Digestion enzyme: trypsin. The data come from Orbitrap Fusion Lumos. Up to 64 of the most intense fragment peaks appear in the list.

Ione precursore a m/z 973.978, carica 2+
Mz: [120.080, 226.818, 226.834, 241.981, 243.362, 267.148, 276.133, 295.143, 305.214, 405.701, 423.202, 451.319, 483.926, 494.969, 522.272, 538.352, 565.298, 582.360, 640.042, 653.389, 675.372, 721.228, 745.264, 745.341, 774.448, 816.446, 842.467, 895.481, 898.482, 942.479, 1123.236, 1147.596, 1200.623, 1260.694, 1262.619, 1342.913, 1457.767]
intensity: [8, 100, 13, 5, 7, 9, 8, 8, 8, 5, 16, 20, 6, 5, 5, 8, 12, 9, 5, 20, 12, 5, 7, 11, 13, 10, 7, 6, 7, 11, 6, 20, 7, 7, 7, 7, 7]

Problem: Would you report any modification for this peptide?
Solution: Yes, this peptide carries a TMTpro tag on K13.

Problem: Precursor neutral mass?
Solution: Mass (neutral) 1945.941 Da, computed as (m/z − 1.00728) × 2.

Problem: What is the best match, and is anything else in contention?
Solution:
#1 FFQVYDPAYYDSK(+304.21)	99%

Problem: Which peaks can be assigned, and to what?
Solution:
mz,ion
120.08,F immonium
267.15,a2
295.14,b2
305.21,intact tag
423.20,b3
451.32,y1
522.27,b4
538.35,y2
565.30,y7-H2O++
816.45,y4
1147.60,y7
1262.62,y8

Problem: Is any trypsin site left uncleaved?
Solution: None present.

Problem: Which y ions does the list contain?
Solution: y1, y2, y4, y7 and y8.

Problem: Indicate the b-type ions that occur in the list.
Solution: b2, b3 and b4.